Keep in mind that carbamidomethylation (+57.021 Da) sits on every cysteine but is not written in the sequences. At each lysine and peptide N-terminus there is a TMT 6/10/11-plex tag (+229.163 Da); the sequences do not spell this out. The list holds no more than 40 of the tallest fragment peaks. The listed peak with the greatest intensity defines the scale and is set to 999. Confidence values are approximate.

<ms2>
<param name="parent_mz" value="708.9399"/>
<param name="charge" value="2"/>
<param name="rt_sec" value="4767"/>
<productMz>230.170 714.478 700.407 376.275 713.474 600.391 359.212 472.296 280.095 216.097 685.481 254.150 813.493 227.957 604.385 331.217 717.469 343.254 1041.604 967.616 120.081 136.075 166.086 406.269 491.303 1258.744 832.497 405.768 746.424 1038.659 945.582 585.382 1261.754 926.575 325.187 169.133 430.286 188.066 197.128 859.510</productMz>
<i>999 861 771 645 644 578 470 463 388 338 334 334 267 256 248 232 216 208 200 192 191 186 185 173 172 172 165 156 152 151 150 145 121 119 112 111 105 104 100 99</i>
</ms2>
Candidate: EIIDIIDK
Probability correct: 99%
PTMs: only the fixed ones
Mass error: +0.8 ppm
Share of listed intensity explained: 46%
Cleavages seen: 7 of 7
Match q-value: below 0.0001
Assignments: 230.170 [intact tag], 700.407 [b4], 376.275 [y1], 359.212 [b1], 472.296 [b2], 813.493 [b5], 604.385 [y3], 331.217 [a1], 717.469 [y4], 1041.604 [b7], 491.303 [y2], 832.497 [y5], 945.582 [y6], 585.382 [b3], 926.575 [b6]

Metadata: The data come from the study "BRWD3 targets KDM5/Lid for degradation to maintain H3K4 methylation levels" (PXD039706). This one is from Drosophila melanogaster. Sample conditions: material: embryos; time: 18-24 h after egg laying; extract: anti-HA immunoprecipitation; mixed conditions: BRWD3-HA IP and Oregon-R control IP, 3 replicates each. Protease used: trypsin. Instrument: Orbitrap Fusion, HCD.